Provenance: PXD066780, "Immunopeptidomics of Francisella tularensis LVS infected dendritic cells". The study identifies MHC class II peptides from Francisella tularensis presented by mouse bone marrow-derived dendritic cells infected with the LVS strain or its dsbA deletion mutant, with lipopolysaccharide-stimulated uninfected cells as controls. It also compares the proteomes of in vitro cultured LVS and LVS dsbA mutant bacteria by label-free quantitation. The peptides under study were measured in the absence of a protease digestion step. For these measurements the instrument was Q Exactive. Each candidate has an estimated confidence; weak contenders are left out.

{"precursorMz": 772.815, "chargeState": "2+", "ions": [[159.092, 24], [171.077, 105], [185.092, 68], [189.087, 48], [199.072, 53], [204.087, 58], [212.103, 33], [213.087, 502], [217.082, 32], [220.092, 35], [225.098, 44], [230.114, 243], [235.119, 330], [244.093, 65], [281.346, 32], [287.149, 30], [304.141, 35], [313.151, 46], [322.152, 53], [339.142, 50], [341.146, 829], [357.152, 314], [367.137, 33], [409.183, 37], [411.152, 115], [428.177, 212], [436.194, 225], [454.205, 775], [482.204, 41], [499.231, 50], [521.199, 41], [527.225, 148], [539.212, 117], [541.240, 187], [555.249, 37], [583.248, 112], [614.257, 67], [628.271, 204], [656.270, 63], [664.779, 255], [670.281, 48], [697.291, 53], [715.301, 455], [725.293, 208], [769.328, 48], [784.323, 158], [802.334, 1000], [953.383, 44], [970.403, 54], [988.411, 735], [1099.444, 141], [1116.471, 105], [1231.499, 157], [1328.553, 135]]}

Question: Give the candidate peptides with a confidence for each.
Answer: ESPDQWSSSSPHSN
Certainty: 99%
Close rivals: none found

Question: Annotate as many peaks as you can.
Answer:
m/z 159.092: imm. W
m/z 185.092: internal SP
m/z 189.087: a2
m/z 199.072: b2-H2O
m/z 213.087: internal PD
m/z 217.082: b2
m/z 220.092: y2
m/z 225.098: internal HS
m/z 235.119: internal PH
m/z 244.093: internal DQ
m/z 304.141: internal SPH-H2O
m/z 322.152: internal SPH
m/z 339.142: y3-H2O
m/z 341.146: internal PDQ
m/z 357.152: y3
m/z 409.183: internal SSPH
m/z 411.152: b4-H2O
m/z 428.177: internal SPDQ
m/z 436.194: y4-H2O
m/z 454.205: y4
m/z 527.225: internal PDQW
m/z 539.212: b5-H2O
m/z 541.240: y5
m/z 614.257: internal PDQWS
m/z 628.271: y6
m/z 656.270: y12-NH3++
m/z 664.779: y12++
m/z 697.291: y7-H2O
m/z 715.301: y7
m/z 725.293: b6-H2O
m/z 784.323: y8-H2O
m/z 802.334: y8
m/z 970.403: y9-H2O
m/z 988.411: y9
m/z 1099.444: y10-NH3
m/z 1116.471: y10
m/z 1231.499: y11
m/z 1328.553: y12

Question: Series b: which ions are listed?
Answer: b2.

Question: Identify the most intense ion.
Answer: Identity of m/z 802.334: y8 - the last 8 residues (SSSSPHSN), charge 1+.

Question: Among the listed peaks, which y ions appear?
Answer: y2, y3, y4, y5, y6, y7, y8, y9, y10, y11 and y12.

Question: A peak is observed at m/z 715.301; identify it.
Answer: The m/z 715.301 peak is y7, meaning the last 7 residues (SSSPHSN), charge 1+.